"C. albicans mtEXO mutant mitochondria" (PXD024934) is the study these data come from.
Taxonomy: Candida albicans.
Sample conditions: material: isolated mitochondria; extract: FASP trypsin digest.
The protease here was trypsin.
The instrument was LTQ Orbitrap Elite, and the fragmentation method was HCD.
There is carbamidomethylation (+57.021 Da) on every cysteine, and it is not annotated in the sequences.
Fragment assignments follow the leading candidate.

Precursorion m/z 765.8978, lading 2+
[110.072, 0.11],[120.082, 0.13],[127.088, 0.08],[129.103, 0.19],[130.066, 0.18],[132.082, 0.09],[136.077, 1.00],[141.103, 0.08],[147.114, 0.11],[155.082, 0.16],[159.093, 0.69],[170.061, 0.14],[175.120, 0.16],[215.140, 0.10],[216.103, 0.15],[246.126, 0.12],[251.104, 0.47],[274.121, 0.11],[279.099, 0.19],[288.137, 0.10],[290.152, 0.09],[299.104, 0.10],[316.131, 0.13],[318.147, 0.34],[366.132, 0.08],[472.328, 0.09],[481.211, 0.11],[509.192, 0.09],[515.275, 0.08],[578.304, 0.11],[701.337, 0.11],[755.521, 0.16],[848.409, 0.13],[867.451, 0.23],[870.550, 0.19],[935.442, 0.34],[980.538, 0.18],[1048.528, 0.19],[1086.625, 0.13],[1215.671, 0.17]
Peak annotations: Imm-W at 159.09, y8+ at 870.55, y11+ at 1215.67, y7+ at 755.52, y1+ at 175.12, y10+ at 1086.63, b2+ at 316.13, a2+ at 288.14, y4+ at 472.33
Interpretation: WEESEN[Deamidated]GLIALIR
Probability correct: 99%
Mods: deamidation on N6
Formula: C68H107N17O23
Theoretical neutral mass: 1529.7726 Da
Mass error: +5.5 ppm
Explained intensity: 25%
Backbone bonds with an ion: 6 of 12
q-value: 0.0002
Protein match: Mitochondrial import inner membrane translocase subunit TIM44 (TIM44, Q5A7M2)
Location: 236-248
Taxon: Candida albicans
Precursor neutral mass: 1529.781 Da